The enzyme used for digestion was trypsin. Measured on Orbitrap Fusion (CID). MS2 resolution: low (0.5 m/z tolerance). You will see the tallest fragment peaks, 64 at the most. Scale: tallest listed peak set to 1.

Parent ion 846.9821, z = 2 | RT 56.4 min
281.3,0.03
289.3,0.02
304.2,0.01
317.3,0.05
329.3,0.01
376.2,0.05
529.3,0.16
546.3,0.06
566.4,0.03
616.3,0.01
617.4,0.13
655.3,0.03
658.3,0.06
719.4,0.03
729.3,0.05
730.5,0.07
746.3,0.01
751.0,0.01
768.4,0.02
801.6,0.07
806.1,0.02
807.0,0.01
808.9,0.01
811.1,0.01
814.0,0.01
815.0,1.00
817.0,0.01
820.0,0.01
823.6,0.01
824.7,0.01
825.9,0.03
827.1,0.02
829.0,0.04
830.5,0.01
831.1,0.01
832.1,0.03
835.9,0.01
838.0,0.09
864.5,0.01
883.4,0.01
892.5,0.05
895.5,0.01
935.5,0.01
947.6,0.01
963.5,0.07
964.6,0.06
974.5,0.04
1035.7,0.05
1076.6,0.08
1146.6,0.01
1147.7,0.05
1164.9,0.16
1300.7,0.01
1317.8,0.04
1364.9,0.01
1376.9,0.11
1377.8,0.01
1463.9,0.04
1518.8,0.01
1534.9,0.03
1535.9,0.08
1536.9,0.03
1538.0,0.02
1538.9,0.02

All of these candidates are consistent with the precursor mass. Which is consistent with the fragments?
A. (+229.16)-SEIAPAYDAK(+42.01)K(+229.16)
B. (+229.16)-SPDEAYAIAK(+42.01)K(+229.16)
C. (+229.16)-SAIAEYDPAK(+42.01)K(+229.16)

The answer is B. Matched b and y ions per candidate: 9 for A, 18 for B and 9 for C.

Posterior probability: 99%
Explained peaks:
- 376.2: y1
- 546.3: y2
- 617.4: y3
- 730.5: y4
- 801.6: y5
- 1035.7: y7
- 1164.9: y8
- 1376.9: y10
- 317.3: b1
- 529.3: b3
- 658.3: b4
- 729.3: b5
- 892.5: b6
- 963.5: b7
- 1076.6: b8
- 1317.8: b10
- 838.0: precursor-H2O++
- 1377.8: y10 isotope